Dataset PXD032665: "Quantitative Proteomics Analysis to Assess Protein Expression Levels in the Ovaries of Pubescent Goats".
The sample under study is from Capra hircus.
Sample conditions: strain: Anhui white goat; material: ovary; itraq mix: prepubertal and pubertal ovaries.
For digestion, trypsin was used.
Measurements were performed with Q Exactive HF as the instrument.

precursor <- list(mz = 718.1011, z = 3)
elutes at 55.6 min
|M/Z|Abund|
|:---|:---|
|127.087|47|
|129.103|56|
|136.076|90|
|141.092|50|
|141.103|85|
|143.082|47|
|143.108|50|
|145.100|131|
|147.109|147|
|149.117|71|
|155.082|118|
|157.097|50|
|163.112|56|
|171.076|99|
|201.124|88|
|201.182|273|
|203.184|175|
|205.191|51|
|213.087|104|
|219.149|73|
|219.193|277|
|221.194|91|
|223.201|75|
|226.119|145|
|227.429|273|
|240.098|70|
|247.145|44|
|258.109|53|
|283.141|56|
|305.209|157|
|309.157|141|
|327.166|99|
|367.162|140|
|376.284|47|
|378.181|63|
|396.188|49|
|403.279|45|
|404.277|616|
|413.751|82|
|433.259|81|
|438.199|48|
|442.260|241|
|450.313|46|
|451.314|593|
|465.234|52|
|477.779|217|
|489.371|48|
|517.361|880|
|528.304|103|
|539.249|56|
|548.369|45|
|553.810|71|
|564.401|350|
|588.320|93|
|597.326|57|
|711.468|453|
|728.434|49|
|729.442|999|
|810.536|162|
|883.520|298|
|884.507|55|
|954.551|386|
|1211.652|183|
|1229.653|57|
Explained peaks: {"729.442": "b4", "517.361": "b2", "404.277": "b1", "451.314": "y1", "711.468": "y3", "954.551": "b7", "564.401": "y2", "883.520": "b6", "1211.652": "b10-H2O", "810.536": "y4", "305.209": "intact tag", "226.119": "internal PGA", "367.162": "internal PDPG", "155.082": "internal PG", "213.087": "internal PD", "327.166": "internal PGAT", "201.124": "internal SL", "219.149": "internal VF-CO", "1229.653": "b10", "438.199": "internal PDPGA", "489.371": "a2", "376.284": "a1", "127.087": "internal PG-CO", "247.145": "internal VF"}
ID: (+304.21)-VLPDPGATSSLVFLK(+304.21), probability 99%
Molecular formula: C86[13C]14H166N22[15N]2O27; Calculated mass: 2151.2765 Da; Mass error: +2.3 ppm; Intensity explained: 61%; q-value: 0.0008; Measured neutral mass: 2151.281 Da; Order not fixed by the main ion series: P3-D4, P5-G6, T8-S10